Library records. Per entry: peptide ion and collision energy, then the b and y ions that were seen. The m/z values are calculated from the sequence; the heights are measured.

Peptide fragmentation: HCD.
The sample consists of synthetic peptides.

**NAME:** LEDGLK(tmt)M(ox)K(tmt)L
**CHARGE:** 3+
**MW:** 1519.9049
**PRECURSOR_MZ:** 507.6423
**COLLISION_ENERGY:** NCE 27
Peak m/z  Abund %   ion
-----------------------------
639.896   100       y7 2+
497.330   36        y4 2+
243.134   28        b2
582.383   28        y6 2+
704.418   27        y8 2+
636.395   14        y3
489.360   9         y2
358.161   8         b3
553.872   7         y5 2+
443.266   6         b6 2+
695.412   5         b8 2+
415.182   4         b4
528.266   2         b5
132.102   1         y1
318.701   1         y3 2+
516.784   1         b7 2+

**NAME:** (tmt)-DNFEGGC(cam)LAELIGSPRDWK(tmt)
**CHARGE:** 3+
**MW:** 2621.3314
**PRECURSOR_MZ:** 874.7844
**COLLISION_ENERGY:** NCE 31
Peak m/z  Abund %   ion
-----------------------------
1030.999  100       b17 2+
944.501   74        y15 2+
650.882   63        y9 2+
562.355   59        y2
1139.578  56        y18 2+
1322.588  43        b10
735.351   40        b4
1074.589  37        y7
1009.022  34        y16 2+
345.197   27        b1
1009.425  27        b7
1082.557  27        y17 2+
1122.509  21        b8
606.308   16        b3
1187.673  16        y8
537.798   14        y7 2+
1193.546  14        b9
459.240   13        b2
750.922   13        y11 2+
915.990   13        y14 2+
1435.672  13        b11
930.536   12        y5
677.382   11        y3
849.394   11        b6
594.340   10        y8 2+
807.464   10        y12 2+
973.486   10        b16 2+
465.772   9         y5 2+
792.373   9         b5
887.480   9         y13 2+
376.276   8         y1
715.404   8         y10 2+
1300.757  8         y9
1548.757  7         b12
1017.568  6         y6
1124.039  6         b18 2+
509.288   5         y6 2+
1429.800  4         y10
1500.837  4         y11

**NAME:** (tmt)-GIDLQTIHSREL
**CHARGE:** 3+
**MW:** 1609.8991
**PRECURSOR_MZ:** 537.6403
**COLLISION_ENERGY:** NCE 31
Peak m/z  Abund %   ion
-----------------------------
641.337   100       y5
515.303   91        b3
628.387   43        b4
504.278   41        y4
321.172   39        y5 2+
855.468   34        y7
756.445   27        b5
857.493   26        b6
754.421   24        y6
377.714   11        y6 2+
548.809   10        y9 2+
428.238   9         y7 2+
970.577   9         b7
400.276   6         b2
554.322   6         b8 2+
417.246   4         y3
492.267   4         y8 2+
983.527   4         y8
675.888   3         b10 2+
132.102   2         y1
740.409   2         b11 2+
606.323   1         y10 2+

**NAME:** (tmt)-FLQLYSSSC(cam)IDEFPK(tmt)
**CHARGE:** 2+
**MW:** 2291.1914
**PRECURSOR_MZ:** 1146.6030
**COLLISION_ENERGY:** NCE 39
Peak m/z  Abund %   ion
-----------------------------
473.328   100       y2
618.381   60        b3
377.239   47        b1
490.323   32        b2
731.465   32        b4
376.276   20        y1
620.397   17        y3
894.529   14        b5
749.440   12        y4
981.561   8         b6
864.466   5         y5
1068.593  3         b7
977.551   2         y6
1155.625  2         b8
1224.613  2         y8
1315.655  2         b9
1398.677  2         y10
1543.766  2         b11
1311.645  1         y9
1561.741  1         y11

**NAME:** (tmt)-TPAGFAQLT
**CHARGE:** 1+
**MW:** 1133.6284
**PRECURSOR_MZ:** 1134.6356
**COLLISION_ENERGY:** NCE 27
Peak m/z  Abund %   ion
-----------------------------
1015.577  100       b8
804.425   83        y8
902.493   78        b7
774.435   38        b6
703.398   37        b5
331.218   32        b1
499.308   17        b3
556.329   11        b4

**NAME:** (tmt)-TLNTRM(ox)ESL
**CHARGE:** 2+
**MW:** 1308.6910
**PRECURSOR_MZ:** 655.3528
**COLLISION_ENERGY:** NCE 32
Peak m/z  Abund %   ion
-----------------------------
546.289   100       b7 2+
408.250   80        b5 2+
331.218   62        b1
219.134   56        y2
589.805   54        b8 2+
558.345   49        b3
1091.572  44        b7
444.302   36        b2
659.393   30        b4
481.768   25        b6 2+
979.488   15        y8
132.102   14        y1
866.404   14        y7
495.212   10        y4
815.494   10        b5
752.361   6         y6

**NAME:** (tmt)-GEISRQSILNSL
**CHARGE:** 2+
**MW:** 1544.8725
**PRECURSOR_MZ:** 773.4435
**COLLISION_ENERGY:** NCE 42
Peak m/z  Abund %   ion
-----------------------------
416.234   100       b2
529.318   85        b3
494.275   66        b7 2+
664.380   60        b10 2+
616.350   53        b4
550.817   46        b8 2+
219.134   42        y2
607.359   34        b9 2+
287.192   25        b1
132.102   18        y1
707.896   17        b11 2+
772.451   17        b5
1017.569  17        y9
450.759   16        b6 2+
1130.653  16        y10
333.177   11        y3
1100.626  11        b8
987.542   9         b7
1259.695  7         y11
1213.710  6         b9
900.510   5         b6
930.537   5         y8
446.261   4         y4
1327.753  4         b10
509.288   3         y9 2+

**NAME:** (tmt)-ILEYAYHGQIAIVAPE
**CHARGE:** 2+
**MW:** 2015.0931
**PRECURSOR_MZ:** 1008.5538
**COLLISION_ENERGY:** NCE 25
Peak m/z  Abund %   ion
-----------------------------
801.448   100       b12 2+
850.982   96        b13 2+
886.501   96        b14 2+
744.906   93        b11 2+
709.388   35        b10 2+
245.113   25        y2
652.845   22        b9 2+
316.150   10        y3
982.545   4         b6
1119.604  4         b7
343.254   2         b1
585.381   2         b3
588.816   2         b8 2+
819.481   2         b5
415.219   1         y4
1417.768  1         b10
1488.805  1         b11
1601.889  1         b12
1700.957  1         b13

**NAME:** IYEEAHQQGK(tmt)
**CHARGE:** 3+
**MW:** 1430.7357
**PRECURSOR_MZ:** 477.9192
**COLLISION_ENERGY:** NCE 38
Peak m/z  Abund %   ion
-----------------------------
561.356   100       y3
433.297   93        y2
689.414   87        y4
413.740   83        y5 2+
659.833   44        y9 2+
578.301   34        y8 2+
376.276   22        y1
449.259   18        y6 2+
513.780   14        y7 2+
826.473   12        y5
277.155   11        b2
345.211   6         y4 2+
897.510   6         y6